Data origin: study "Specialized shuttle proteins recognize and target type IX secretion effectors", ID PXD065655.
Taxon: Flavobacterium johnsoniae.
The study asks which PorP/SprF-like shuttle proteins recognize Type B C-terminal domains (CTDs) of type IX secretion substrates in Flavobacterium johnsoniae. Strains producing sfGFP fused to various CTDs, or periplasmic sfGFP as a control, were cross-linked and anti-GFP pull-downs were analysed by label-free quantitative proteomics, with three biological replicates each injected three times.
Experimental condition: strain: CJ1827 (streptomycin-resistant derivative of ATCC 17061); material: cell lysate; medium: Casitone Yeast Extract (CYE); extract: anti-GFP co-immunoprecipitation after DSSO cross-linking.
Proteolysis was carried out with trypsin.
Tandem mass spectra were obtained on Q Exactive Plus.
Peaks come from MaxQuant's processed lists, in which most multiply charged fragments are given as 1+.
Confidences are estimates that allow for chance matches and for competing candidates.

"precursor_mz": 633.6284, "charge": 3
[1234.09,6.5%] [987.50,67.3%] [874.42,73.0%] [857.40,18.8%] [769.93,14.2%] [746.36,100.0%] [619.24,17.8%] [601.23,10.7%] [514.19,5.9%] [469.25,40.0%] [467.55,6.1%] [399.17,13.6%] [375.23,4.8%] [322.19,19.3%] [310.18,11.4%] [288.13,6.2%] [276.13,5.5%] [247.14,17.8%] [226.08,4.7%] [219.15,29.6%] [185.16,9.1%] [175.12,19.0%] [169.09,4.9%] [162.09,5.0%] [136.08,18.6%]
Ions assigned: y5 (746.36); y6 (874.42); y7 (987.50); y3 (469.25); y2 (322.19); y1 (175.12); y6-NH3 (857.40); Y immonium (136.08); b6-H2O (619.24); internal FQ (276.13)
Best candidate: EGFTDSFQLQNYFFR
Posterior probability: 90%
PTMs: none | Molecular formula: C89H119N21O26 | Monoisotopic mass: 1897.8635 Da | Mass error: -0.1 ppm | Backbone bonds with an ion: 6 of 14 | Neutral mass: 1897.863 Da